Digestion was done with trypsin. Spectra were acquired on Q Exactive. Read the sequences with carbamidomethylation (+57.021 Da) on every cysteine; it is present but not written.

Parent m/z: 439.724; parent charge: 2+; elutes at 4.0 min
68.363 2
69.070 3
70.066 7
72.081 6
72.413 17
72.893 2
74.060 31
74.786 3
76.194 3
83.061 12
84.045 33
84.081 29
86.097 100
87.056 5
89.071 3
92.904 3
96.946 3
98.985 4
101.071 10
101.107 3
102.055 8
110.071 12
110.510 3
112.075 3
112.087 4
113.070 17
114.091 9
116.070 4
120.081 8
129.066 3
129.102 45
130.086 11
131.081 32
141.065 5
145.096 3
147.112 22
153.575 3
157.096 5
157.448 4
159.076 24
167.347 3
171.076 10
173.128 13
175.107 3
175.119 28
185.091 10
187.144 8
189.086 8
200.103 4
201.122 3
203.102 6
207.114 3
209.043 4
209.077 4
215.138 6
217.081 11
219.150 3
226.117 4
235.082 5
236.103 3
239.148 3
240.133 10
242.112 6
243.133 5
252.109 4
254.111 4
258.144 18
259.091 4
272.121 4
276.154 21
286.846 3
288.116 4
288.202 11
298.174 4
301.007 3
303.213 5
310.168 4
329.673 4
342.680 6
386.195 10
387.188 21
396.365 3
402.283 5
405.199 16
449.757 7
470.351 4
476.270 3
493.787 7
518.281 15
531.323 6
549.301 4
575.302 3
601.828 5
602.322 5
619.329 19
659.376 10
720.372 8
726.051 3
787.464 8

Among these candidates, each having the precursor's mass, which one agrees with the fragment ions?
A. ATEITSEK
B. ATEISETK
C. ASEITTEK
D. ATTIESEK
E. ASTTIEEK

Answer: E
Matched b and y fragment ions: 2 for A, 1 for B, 5 for C, 2 for D and 8 for E.

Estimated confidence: 99%
Peak identities: imm(T) at 74.060, imm(E-H2O) at 84.045, imm(K-NH3) at 84.081, imm(L/I) at 86.097, imm(K) at 101.107, imm(E) at 102.055, y_1-H2O at 129.102, y_1-NH3 at 130.086, a_2 at 131.081, b_2-H2O at 141.065, y_1 at 147.112, b_2 at 159.076, b_3-H2O at 242.112, y_2-H2O at 258.144, y_2 at 276.154, y_5++ at 310.168, y_3-H2O at 387.188, y_3 at 405.199, y_4 at 518.281, y_5 at 619.329, y_6 at 720.372